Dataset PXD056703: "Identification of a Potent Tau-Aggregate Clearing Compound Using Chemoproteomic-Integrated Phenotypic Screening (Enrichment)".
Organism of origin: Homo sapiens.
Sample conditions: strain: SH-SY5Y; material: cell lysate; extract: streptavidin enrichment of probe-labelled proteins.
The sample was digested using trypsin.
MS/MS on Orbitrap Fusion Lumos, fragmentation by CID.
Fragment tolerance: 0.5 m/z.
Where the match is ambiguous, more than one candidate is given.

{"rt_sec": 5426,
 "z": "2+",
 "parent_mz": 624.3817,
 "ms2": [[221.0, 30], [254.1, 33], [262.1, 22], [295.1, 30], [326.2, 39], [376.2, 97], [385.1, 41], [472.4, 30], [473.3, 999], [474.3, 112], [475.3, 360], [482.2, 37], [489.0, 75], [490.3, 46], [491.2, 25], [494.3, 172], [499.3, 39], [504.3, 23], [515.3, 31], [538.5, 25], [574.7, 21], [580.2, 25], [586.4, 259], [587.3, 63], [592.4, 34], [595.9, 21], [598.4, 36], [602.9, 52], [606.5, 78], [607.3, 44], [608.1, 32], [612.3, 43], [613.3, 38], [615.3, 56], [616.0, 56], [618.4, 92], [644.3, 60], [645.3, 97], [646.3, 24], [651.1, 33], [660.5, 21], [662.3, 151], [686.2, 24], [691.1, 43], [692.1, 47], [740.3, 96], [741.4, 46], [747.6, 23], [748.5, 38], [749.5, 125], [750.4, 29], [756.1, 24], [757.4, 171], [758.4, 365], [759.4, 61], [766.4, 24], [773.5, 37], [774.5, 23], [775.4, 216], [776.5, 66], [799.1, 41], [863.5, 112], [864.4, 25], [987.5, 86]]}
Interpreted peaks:
b3-H2O	254.1
y1	376.2
b4	385.1
y2	473.3
y2 13C	474.3
b5-NH3	482.2
b5	499.3
y3	586.4
y3 13C	587.3
b6-H2O	644.3
b6-NH3	645.3
b6-NH3 13C	646.3
b6	662.3
y4	749.5
y4 13C	750.4
b7-H2O	757.4
b7-NH3	758.4
b7-NH3 13C	759.4
b7	775.4
b7 13C	776.5
y5	863.5
y5 13C	864.4
Suggested sequence: ATVLNYLPK(tmt) 0.99
Elemental formula: C56[13C]4H99N12[15N]O15; Calculated monoisotopic mass: 1246.7488 Da; Mass error: +0.0 ppm; Bond coverage: 5 of 8; Order not shown by the fragments: A1-L4